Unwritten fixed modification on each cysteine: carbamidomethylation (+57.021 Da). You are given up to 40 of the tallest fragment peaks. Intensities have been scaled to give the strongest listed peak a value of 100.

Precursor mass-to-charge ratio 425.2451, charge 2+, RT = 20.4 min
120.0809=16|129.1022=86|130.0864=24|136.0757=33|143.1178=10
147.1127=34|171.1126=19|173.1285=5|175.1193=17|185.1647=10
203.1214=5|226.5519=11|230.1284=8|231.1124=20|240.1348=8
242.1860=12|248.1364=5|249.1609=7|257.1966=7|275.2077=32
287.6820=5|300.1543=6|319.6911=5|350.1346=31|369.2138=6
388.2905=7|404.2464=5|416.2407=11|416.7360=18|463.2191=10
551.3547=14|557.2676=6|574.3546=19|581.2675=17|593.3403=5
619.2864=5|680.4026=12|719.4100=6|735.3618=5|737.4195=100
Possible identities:
* QFGLEKK (95%)
Chemical formula: C39H64N10O11
Calculated mass: 848.4756 Da
Precursor mass error: +0.1 ppm
Backbone bonds with an ion: 4 of 6
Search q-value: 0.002
Protein: Phosphoglycerate kinase (pgk, H9UA74)
Residues: 362-368
Taxon: Fervidobacterium pennivorans
Precursor neutral mass: 848.476 Da
Order not shown by the fragments: Q1-F2, G3-L4
Marked peaks:
120.0809  immonium F
129.1022  y1-H2O
130.0864  y1-NH3
147.1127  y1
248.1364  a2
257.1966  y2-H2O
275.2077  y2
287.6820  y5^2
300.1543  int(GLE)
404.2464  y3
416.2407  prec-H2O^2
416.7360  prec-NH3^2
557.2676  b5-H2O
574.3546  y5

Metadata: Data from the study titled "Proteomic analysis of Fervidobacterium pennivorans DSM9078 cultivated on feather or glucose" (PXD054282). Taxon: Fervidobacterium pennivorans DSM 9078. Conditions of this sample: strain: DSM 9078; genome: CP003260. Proteins were proteolysed with trypsin. Tandem mass spectra were obtained on Orbitrap Exploris 480.